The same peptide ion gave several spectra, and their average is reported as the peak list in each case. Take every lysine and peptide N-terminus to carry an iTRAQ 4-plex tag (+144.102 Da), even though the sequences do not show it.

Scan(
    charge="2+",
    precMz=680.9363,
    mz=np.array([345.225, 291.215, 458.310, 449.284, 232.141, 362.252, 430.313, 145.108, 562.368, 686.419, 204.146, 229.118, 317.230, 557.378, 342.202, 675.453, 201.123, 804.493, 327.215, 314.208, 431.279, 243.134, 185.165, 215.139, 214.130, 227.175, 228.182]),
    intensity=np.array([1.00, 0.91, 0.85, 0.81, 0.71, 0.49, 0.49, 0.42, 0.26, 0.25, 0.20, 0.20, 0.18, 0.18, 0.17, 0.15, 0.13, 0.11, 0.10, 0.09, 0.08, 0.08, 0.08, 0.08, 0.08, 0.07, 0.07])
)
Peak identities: tag ion (145.108) | internal IS (201.123) | a1 (204.146) | internal EL-CO (215.139) | internal LL (227.175) | internal VE (229.118) | b1 (232.141) | internal EL (243.134) | y1 (291.215) | internal LIS (314.208) | a2 (317.230) | b2-H2O (327.215) | internal LVE (342.202) | b2 (345.225) | y2 (362.252) | a3 (430.313) | y3-H2O (431.279) | y3 (449.284) | b3 (458.310) | b4 (557.378) | y4 (562.368) | y5 (675.453) | b5 (686.419) | y6 (804.493)
Suggested sequence: SLLVELISAK, 99%
Formula: C57[13C]6H113N13[15N]2O17
Cleavages seen: 9 of 9

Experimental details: The biological material was derived from Arabidopsis thaliana. Fragmentation by HCD.